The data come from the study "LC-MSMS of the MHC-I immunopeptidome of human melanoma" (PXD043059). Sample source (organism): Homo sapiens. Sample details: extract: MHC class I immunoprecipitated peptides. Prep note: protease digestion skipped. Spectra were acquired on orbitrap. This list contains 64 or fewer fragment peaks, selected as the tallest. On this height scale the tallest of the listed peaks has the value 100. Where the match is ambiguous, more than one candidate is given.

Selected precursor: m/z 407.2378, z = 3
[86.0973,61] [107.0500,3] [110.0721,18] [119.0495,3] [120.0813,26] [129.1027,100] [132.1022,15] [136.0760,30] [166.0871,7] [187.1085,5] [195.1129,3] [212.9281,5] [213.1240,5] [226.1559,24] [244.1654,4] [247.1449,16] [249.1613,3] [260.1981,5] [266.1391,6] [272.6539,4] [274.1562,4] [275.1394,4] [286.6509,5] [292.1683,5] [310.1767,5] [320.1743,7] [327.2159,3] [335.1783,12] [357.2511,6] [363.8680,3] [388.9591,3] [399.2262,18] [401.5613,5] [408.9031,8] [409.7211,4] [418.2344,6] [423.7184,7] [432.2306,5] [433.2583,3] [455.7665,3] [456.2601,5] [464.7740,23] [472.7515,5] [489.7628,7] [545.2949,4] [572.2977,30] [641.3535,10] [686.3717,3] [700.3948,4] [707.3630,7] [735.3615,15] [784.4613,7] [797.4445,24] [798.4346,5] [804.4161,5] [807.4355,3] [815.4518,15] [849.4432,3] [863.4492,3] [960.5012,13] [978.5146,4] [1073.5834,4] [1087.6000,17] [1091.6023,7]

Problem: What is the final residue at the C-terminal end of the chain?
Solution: L/I (leucine or isoleucine).

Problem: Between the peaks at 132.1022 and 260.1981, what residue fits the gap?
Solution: A gap of 128.0959 fits lysine (K), residue mass 128.0950.

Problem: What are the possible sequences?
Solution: KYPNRGFPKI
Conf.: 0.99

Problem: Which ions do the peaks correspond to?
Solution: 86.10 = immonium L/I | 120.08 = immonium F | 132.10 = y1 | 136.08 = immonium Y | 195.11 = b3 2+ | 260.20 = y2 | 274.16 = b2-H2O | 275.14 = b2-NH3 | 292.17 = b2 | 357.25 = y3 | 401.56 = prec-NH3 3+ | 423.72 = b7-NH3 2+ | 432.23 = b7 2+ | 456.26 = y8-NH3 2+ | 464.77 = y8 2+ | 572.30 = internal PNRGF | 641.35 = b5-H2O | 863.45 = b7 | 960.50 = b8 | 1091.60 = y9